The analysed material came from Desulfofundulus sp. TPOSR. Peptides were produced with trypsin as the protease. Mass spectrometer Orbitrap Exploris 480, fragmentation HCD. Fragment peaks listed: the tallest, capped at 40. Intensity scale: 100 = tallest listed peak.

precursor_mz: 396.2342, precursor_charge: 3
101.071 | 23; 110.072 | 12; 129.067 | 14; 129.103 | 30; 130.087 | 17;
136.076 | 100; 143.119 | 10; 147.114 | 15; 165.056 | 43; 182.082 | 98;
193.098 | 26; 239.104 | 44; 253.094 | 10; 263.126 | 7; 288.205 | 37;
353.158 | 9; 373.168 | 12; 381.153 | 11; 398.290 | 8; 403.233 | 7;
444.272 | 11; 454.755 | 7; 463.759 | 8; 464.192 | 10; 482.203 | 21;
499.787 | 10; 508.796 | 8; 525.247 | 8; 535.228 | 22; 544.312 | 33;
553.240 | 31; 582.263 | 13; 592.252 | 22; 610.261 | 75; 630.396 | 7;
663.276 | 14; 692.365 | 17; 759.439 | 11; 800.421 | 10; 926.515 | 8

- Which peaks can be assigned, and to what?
  288.205: y2 | 403.233: y3 | 630.396: y5 | 759.439: y6 | 444.272: y7++ | 508.796: y8++ | 544.312: y9++ | 499.787: y8-H2O++ | 143.119: a2

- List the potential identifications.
  VAEKEKVDIR
Estimated confidence: confident

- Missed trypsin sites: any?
  2, C-terminal to K4 and K6.

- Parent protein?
  Translation initiation factor IF-2 (infB, A0A1M6B4N7, Desulfofundulus thermosubterraneus), residues 718 to 727.